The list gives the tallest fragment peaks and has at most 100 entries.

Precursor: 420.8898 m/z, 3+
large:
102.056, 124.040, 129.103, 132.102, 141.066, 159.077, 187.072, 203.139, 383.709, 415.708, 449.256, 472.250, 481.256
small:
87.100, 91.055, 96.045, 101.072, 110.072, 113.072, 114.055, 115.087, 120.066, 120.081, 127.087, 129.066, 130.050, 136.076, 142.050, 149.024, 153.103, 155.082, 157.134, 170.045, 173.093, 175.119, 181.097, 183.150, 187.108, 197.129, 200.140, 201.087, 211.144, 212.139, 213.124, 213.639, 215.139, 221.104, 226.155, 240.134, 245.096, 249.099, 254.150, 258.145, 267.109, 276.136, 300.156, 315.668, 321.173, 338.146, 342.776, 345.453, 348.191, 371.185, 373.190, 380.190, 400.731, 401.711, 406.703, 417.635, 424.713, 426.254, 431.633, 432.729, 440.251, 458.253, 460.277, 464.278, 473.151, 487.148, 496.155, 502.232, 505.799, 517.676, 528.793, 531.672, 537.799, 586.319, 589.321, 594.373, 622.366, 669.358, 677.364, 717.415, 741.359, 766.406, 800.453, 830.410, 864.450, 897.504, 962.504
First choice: GELPM(ox)KEKEAL (confidence 99%)
Mods: oxidation on M5
Monoisotopic mass: 1259.6431 Da
Explained intensity: 46%
Protein match: Zinc finger protein 536 (ZNF536, O15090)
Location: 456-466
Annotation: y1 = 132.10, y2 = 203.14, y4 = 460.28, y5 = 589.32, y6 = 717.42, y7 = 864.45, y7 2+ = 432.73, y8 2+ = 481.26, y8 3+ = 321.17, y9 2+ = 537.80, b2 = 187.07, b3 = 300.16, y7-CH4SO = 800.45, y7-CH4SO 2+ = 400.73, y8-CH4SO = 897.50, y8-CH4SO 2+ = 449.26, y8-H2O 2+ = 472.25, y9-CH4SO 2+ = 505.80, y9-H2O 2+ = 528.79, a2 = 159.08, internal-PM(ox)K = 373.19, internal-PM(ox)KE = 502.23, imm E = 102.06

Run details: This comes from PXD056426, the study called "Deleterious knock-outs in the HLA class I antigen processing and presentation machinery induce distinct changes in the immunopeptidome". The sample was obtained from Homo sapiens. Recorded for this sample: strain: HAP1; material: cultured cells; extract: HLA class I immunopeptides (W6/32 immunoprecipitation). Digestion enzyme: none used. Fragmentation was carried out by HCD, with Q Exactive HF as the instrument.